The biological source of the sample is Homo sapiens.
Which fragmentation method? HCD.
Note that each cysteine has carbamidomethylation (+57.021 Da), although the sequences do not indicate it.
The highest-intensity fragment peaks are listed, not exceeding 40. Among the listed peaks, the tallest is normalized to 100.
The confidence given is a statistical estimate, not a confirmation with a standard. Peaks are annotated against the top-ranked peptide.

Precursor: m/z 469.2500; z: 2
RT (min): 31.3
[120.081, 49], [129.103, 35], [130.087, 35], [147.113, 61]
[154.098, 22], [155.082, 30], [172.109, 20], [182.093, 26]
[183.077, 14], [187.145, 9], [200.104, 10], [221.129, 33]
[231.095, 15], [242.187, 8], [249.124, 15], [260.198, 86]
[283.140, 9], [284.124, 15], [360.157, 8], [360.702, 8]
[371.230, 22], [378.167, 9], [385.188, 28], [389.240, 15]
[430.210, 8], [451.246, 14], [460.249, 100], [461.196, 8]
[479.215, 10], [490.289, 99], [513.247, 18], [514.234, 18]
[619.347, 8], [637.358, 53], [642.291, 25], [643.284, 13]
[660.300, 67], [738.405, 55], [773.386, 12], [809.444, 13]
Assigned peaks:
* 147.113 = y1
* 260.198 = y2
* 389.240 = y3
* 490.289 = y4
* 637.358 = y5
* 738.405 = y6
* 809.444 = y7
* 200.104 = b2
* 129.103 = y1-H2O
* 130.087 = y1-NH3
* 242.187 = y2-H2O
* 371.230 = y3-H2O
* 619.347 = y5-H2O
* 360.702 = y6-H2O^2+
* 182.093 = b2-H2O
* 183.077 = b2-NH3
* 283.140 = b3-H2O
* 284.124 = b3-NH3
* 430.210 = b4-H2O
* 660.300 = b6-H2O
* 773.386 = b7-H2O
* 172.109 = a2
* 460.249 = prec-H2O^2+
* 221.129 = TF-CO internal
* 249.124 = TF internal
* 360.157 = FTE-H2O internal
* 378.167 = FTE internal
* 479.215 = TFTE internal
* 120.081 = immonium F
Putative peptide: QATFTEIK [highly likely, 90%]
Modified residues: none
Chemical formula: C42H68N10O14
Error: -6.6 ppm
Backbone bonds with an ion: 7 of 7
Source protein: Complexin-4 (CPLX4, Q7Z7G2)